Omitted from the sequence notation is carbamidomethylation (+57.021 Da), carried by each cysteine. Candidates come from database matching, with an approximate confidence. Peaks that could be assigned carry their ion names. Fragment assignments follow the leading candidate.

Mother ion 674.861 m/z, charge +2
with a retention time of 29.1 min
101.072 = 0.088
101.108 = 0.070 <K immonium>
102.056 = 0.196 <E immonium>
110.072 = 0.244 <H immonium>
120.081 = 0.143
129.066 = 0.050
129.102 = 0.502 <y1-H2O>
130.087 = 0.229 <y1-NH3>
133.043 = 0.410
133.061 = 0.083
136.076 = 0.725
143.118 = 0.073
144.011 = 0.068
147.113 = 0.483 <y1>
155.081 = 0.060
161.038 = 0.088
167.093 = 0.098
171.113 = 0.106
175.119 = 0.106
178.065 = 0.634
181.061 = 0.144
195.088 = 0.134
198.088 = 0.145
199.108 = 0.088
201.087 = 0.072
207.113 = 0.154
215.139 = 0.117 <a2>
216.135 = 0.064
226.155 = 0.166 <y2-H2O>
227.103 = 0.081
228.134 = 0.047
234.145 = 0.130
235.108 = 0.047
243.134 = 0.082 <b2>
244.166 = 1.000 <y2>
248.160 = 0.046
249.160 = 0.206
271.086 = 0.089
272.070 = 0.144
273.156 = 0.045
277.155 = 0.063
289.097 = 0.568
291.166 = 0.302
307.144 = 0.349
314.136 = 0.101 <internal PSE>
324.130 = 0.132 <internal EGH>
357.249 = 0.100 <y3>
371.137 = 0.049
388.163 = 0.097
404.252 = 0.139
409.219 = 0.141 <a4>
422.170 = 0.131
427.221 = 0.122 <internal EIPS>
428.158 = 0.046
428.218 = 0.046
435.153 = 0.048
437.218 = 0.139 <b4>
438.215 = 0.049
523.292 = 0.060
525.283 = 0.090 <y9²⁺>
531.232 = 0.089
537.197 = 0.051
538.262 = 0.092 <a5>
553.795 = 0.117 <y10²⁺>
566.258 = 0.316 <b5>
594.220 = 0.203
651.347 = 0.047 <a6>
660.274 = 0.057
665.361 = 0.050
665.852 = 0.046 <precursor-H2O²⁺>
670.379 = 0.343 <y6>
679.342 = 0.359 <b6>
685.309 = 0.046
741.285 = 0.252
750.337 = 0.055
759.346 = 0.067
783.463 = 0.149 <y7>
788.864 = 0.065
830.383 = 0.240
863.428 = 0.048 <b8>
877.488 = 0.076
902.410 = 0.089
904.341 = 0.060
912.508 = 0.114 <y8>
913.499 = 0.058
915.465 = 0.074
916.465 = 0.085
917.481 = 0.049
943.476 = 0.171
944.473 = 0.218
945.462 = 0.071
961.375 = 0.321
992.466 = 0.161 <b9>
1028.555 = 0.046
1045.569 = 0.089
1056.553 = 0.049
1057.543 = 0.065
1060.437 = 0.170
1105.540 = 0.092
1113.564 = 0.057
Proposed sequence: LEGHEIPSELPK
Reliability: 99%
Mods: none
Matched intensity: 38%
Bonds covered: 9 of 11

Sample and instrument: Proteins were cut into peptides with trypsin. These are HCD spectra.